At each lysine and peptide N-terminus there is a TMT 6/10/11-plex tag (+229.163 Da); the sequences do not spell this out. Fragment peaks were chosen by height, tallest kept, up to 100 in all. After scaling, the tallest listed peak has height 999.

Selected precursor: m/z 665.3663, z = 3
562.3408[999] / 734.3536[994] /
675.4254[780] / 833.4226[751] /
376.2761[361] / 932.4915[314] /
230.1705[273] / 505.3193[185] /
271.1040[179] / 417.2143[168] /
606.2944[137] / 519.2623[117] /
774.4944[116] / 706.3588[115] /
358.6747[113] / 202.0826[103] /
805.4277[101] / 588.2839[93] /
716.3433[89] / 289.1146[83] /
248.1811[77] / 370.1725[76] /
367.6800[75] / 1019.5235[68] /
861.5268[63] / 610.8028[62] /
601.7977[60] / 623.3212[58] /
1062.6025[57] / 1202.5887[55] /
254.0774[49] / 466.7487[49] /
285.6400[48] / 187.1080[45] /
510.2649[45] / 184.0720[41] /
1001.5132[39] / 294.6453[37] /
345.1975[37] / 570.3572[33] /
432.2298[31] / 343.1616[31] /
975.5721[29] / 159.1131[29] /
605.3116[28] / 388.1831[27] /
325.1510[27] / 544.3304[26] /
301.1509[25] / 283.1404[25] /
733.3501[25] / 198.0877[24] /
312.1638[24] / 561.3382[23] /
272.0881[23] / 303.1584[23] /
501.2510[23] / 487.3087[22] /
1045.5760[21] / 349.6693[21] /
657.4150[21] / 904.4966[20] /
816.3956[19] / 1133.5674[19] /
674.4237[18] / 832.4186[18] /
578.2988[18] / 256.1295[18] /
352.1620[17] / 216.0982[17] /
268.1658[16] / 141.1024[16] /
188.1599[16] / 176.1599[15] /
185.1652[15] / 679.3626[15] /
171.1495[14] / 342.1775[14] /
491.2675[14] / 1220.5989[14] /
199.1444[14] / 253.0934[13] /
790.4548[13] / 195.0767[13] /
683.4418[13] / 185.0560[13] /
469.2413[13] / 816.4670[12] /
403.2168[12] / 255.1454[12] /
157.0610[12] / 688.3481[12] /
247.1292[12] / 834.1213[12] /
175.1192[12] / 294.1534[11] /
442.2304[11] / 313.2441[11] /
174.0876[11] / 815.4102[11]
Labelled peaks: 159.1131 (internal VS-CO); 171.1495 (internal VV-CO); 174.0876 (internal SN-CO); 184.0720 (internal SN-H2O); 187.1080 (internal VS); 198.0877 (internal SQ-H2O); 199.1444 (internal VV); 202.0826 (internal SN); 216.0982 (internal SQ); 230.1705 (whole tag); 271.1040 (internal SNS-H2O); 283.1404 (internal VSN-H2O); 289.1146 (internal SNS); 301.1509 (internal VSN); 345.1975 (b1); 376.2761 (y1); 388.1831 (internal VSNS); 432.2298 (b2); 487.3087 (y2-H2O); 491.2675 (a3); 501.2510 (b3-H2O); 505.3193 (y2); 519.2623 (b3); 544.3304 (y3-H2O); 562.3408 (y3); 578.2988 (a4); 588.2839 (b4-H2O); 606.2944 (b4); 657.4150 (y4-H2O); 675.4254 (y4); 706.3588 (a5); 716.3433 (b5-H2O); 734.3536 (b5); 774.4944 (y5); 805.4277 (a6); 815.4102 (b6-H2O); 816.3956 (b6-NH3); 833.4226 (b6); 861.5268 (y6); 904.4966 (a7); 932.4915 (b7); 975.5721 (y7); 1001.5132 (b8-H2O); 1019.5235 (b8); 1045.5760 (y8-NH3); 1062.6025 (y8); 1133.5674 (b9); 1202.5887 (b10-H2O); 1220.5989 (b10)
Suggested sequence: DSSSQVVSNSVLGEK
Reliability: firm, 99%
Modifications: only the fixed ones | Elemental formula: C78[13C]8H146N20[15N]2O31 | Calculated mass: 1993.0733 Da | Share of listed intensity explained: 81% | Backbone bonds with an ion: 14 of 14 | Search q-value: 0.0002 | Protein: Septin-1 (Septin1, P42207) | Position in protein: 318-332 | Observed mass: 1993.077 Da | Order taken from the database: none

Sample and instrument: The sample comes from Drosophila melanogaster. Recorded for this sample: run type: fraction series; strain: w1118; material: thorax (skeletal muscle), male; mixed conditions: age 1 week and 8 weeks; fraction: 11. The sample was digested using trypsin. Instrument = Orbitrap Fusion; fragmentation = HCD.